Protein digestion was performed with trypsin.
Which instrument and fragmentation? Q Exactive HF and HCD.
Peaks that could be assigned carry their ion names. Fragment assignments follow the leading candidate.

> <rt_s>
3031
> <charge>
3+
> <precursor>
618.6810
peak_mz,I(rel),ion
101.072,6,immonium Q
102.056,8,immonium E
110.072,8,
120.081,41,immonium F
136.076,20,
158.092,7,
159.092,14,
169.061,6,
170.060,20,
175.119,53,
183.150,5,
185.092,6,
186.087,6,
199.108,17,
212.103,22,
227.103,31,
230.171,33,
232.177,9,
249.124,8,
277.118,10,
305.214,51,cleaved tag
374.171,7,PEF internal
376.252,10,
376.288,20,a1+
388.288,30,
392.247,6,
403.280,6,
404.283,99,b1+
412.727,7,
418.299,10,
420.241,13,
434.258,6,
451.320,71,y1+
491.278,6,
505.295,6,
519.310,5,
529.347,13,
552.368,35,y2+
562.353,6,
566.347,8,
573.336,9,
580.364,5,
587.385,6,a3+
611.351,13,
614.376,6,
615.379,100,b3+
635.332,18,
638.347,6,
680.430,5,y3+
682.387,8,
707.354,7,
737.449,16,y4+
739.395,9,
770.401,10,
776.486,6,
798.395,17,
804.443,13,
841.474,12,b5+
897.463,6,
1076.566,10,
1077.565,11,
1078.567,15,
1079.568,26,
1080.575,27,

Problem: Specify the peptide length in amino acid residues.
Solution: Residues: 11.

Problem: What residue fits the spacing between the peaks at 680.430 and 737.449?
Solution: The interval measures 57.019 and matches glycine (G), residue mass 57.021.

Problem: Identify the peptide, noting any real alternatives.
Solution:
1. [+304.2071]-VPNPEFEGQTK[+304.2071]: 99%

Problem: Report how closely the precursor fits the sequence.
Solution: Error in ppm: +1.7 (calculated m/z 618.6799).

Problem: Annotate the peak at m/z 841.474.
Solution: mz=841.474; ion=b5+; description=the first 5 residues (VPNPE), charge 1+

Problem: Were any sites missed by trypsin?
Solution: It has none.